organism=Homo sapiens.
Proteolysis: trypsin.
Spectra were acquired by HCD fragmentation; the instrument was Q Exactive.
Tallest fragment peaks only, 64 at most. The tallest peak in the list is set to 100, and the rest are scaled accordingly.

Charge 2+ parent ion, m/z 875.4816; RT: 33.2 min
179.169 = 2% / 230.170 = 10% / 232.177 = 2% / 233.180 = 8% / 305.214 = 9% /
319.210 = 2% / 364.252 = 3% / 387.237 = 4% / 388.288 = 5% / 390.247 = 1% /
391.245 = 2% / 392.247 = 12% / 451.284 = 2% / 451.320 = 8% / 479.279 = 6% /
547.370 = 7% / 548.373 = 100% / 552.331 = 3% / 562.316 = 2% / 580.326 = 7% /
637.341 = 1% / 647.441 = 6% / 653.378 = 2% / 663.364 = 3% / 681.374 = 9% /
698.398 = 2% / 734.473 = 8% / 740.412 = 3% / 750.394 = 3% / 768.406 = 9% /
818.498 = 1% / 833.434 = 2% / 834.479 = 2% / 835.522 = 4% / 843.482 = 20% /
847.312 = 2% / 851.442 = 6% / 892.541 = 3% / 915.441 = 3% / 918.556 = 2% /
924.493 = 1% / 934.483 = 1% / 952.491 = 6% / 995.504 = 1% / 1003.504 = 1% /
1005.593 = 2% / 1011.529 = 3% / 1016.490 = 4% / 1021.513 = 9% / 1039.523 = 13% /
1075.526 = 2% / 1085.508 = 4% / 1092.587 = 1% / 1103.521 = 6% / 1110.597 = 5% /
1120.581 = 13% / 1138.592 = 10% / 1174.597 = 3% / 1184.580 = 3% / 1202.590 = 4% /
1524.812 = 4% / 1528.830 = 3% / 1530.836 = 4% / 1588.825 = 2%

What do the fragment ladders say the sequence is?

The uncharged mass of the precursor at m/z 875.4816 (2+) is 1748.949 Da.

Here is the y series, read from the C-terminus and starting from water plus a proton (19.018):
y1 451.320: +432.302 = K(+304.21)
y2 548.373: +97.053 = P
y3 647.441: +99.068 = V
y4 734.473: +87.032 = S
y5 835.522: +101.049 = T
Delta mass, final y ion to intact peptide (MH+): 914.43 = a gap (residues unknown)

b ladder as read from the N-terminus, with a proton (1.007) as the base:
b1 392.247: +391.240 = S with the terminal +304.21
b2 479.279: +87.032 = S
b3 580.326: +101.047 = T
b4 681.374: +101.048 = T
b5 768.406: +87.032 = S
b6 915.441: +147.035 = M(+15.99)
b7 1016.490: +101.049 = T
b8 1103.521: +87.031 = S
b9 1202.590: +99.069 = V
What remains between the final b ion and the whole peptide (MH+, less water)? 529.36 = a gap (could be K(+304.21) + P, in either order)

Peptide: (+304.21)-SSTTSM(+15.99)TSVPK(+304.21) | calculated mass: 1748.948 Da.

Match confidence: 99%
Labelled peaks:
y2 548.373
parent-CH4SO²⁺ 843.482
b8-CH4SO 1039.523
b1 392.247
b9-CH4SO 1138.592
b4 681.374
cleaved tag 305.214
b5 768.406
y1 451.320
y4 734.473
b3 580.326
y3 647.441
b7-CH4SO 952.491
b6-CH4SO 851.442
b2 479.279
b8 1103.521
b9 1202.590
b8-H2O 1085.508
y5 835.522
b7 1016.490
b9-H2O 1184.580
a5 740.412
a1 364.252
b5-H2O 750.394
b6 915.441
a9 1174.597
b4-H2O 663.364
a3 552.331
a4 653.378
b3-H2O 562.316
y6-CH4SO 918.556
y7-CH4SO 1005.593
a2 451.284
a8 1075.526
y5-NH3 818.498